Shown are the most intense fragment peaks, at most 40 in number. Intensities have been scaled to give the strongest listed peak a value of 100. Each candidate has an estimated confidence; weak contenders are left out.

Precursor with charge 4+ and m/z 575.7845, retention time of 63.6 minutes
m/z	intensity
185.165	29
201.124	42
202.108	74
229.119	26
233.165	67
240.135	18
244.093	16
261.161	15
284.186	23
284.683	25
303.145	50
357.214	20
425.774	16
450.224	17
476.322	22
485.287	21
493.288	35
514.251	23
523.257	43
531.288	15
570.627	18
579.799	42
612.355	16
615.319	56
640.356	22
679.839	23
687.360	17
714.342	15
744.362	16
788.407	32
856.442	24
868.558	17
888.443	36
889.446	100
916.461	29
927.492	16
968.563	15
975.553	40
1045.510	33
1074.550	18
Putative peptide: VEKVN[Deamidated]GANEEALEQTLRDFH
Probability: 75%
Other possibilities: VEKVNGAN[Deamidated]EEALEQTLRDFH, 15%
Same sequence; the site is what is uncertain.
Peaks accounted for for the leading candidate: 303.15 = y2; 687.36 = y5; 788.41 = y6; 916.46 = y7; 1045.51 = y8; 523.26 = y8++; 579.80 = y9++; 615.32 = y10++; 679.84 = y11++; 744.36 = y12++; 229.12 = b2; 357.21 = b3; 450.22 = y7-NH3++; 514.25 = y8-H2O++; 201.12 = a2; 244.09 = int. N[Deamidated]GA

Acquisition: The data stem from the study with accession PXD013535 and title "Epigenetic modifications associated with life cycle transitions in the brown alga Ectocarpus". The origin of the sample is Ectocarpus siliculosus. Conditions of this sample: strain: Ec32; material: histones from isolated nuclei; extract: acid-extracted histones, SDS-PAGE gel band, protease digest. Digestion: trypsin. The spectra come from Q Exactive HF-X, and fragmentation was by HCD.